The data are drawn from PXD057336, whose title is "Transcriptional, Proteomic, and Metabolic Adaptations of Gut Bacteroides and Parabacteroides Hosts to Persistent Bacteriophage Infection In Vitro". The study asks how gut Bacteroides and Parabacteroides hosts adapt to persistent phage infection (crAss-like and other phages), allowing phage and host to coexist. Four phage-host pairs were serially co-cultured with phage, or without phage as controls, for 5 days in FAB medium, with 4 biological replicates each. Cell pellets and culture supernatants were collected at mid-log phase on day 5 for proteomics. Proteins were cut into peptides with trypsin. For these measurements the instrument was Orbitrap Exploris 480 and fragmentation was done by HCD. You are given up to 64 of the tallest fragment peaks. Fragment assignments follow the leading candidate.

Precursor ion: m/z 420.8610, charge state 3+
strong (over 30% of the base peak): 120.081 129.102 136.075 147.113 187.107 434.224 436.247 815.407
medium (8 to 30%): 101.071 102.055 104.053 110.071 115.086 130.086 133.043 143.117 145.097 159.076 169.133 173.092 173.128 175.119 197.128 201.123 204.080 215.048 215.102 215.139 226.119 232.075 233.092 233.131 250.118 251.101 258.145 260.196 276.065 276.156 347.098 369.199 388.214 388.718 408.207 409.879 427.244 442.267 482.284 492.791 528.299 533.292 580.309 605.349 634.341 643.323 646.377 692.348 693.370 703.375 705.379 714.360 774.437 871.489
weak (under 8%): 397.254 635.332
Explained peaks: 104.053 = M immonium, 110.071 = H immonium, 129.102 = y1-H2O, 130.086 = y1-NH3, 133.043 = C(cam) immonium, 147.113 = y1, 204.080 = a2, 232.075 = b2, 260.196 = y2, 347.098 = b3, 397.254 = y3, 408.207 = y7²⁺, 528.299 = y4, 643.323 = y5, 714.360 = y6, 815.407 = y7
Ranking:
1. AC(cam)DVTADMHIK | 0.99
Mods: carbamidomethylation on C2
Chemical formula: C51H85N15O18S2
Bonds covered: 9 of 10
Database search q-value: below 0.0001
Residues the ladder does not order: A1-C2